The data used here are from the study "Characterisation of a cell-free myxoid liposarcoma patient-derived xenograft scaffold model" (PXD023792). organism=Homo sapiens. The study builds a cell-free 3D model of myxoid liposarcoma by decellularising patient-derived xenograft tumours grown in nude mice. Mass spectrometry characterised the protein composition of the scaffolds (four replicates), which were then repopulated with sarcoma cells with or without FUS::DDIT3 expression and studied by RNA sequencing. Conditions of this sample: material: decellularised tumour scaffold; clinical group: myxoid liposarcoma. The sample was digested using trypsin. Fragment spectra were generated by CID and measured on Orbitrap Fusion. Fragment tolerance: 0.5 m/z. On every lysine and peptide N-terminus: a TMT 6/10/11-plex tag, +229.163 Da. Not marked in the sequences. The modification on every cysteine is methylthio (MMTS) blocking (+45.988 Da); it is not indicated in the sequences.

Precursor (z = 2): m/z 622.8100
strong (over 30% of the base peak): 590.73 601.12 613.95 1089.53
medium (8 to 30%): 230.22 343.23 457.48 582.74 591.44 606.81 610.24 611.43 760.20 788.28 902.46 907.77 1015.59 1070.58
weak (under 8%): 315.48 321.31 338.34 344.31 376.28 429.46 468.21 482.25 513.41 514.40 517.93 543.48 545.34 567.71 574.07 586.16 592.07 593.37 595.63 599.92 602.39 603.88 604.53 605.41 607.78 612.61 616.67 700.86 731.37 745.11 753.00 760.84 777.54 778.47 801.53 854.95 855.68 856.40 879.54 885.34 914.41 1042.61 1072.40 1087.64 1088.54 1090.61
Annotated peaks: 338.34 [y2], 788.28 [y6], 902.46 [y7], 343.23 [b1], 457.48 [b2], 611.43 [b4], 760.20 [b5], 1070.58 [b7], 321.31 [y2-NH3], 468.21 [y3-NH3], 885.34 [y7-NH3], 593.37 [b4-H2O], 315.48 [a1], 429.46 [a2], 879.54 [a6], 1042.61 [a7], 613.95 [precursor-H2O++], 612.61 [b4 isotope]
Hits:
1) LNPGCFYR (confident)
Modifications: only the fixed ones | Formula: C53[13C]4H86N13[15N]O13S2 | Theoretical neutral mass: 1243.6045 Da | Precursor mass error: +0.8 ppm | Share of listed intensity explained: 28% | Bond coverage: 6 of 7 | Source protein: Fibronectin type-III domain-containing protein 3A (FNDC3A, Q9Y2H6) | Protein positions: 628-635 | Stretches of unproven order: P3-G4